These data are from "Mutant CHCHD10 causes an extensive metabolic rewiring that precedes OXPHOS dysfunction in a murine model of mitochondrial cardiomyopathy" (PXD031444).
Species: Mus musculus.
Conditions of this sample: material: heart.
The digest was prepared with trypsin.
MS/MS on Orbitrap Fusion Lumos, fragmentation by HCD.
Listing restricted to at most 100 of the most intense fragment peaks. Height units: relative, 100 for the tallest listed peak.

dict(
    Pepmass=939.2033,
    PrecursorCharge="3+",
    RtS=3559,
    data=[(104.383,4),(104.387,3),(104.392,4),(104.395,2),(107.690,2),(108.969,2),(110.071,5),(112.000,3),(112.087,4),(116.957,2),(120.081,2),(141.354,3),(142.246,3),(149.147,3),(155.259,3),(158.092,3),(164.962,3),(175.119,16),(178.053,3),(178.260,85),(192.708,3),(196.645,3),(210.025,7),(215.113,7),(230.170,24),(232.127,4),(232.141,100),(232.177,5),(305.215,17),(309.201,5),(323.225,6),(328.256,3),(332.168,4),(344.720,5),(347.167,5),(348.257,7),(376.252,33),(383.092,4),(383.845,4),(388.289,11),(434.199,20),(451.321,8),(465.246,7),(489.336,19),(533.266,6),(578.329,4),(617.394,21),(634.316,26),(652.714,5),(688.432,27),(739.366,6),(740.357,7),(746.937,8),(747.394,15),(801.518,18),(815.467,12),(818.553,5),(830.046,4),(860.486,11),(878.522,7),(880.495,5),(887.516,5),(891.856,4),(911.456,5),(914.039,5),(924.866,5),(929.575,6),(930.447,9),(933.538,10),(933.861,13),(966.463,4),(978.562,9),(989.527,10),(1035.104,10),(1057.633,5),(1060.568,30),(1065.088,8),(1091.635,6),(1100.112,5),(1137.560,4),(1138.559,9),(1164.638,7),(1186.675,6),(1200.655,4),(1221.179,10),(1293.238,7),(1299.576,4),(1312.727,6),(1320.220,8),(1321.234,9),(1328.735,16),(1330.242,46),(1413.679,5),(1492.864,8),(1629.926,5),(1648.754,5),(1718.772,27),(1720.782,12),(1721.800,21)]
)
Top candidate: (+304.21)-ALQALQQEHK(+304.21)AEIITVSDGR
Match confidence: 99%
Precursor error: +1.1 ppm
Cleavages seen: 19 of 19
Neutral mass: 2814.588 Da
Peak annotations: 110.071: imm(H) | 112.087: imm(R-NH3) | 158.092: y1-NH3 | 175.119: y1 | 215.113: y2-NH3 | 232.141: y2 | 305.215: intact tag | 347.167: y3 | 348.257: a1 | 376.252: b1 | 434.199: y4 | 489.336: b2 | 533.266: y5 | 617.394: b3 | 634.316: y6 | 688.432: b4 | 746.937: y11^2 | 747.394: y7 | 801.518: b5 | 815.467: y12^2 | 860.486: y8 | 878.522: b10^2 | 914.039: b11^2 | 929.575: b6 | 978.562: b12^2 | 989.527: y9 | 1035.104: b13^2 | 1057.633: b7 | 1060.568: y10 | 1100.112: y17^2 | 1186.675: b8 | 1312.727: b19-NH3^2 | 1321.234: b19^2 | 1492.864: y11 | 1629.926: y12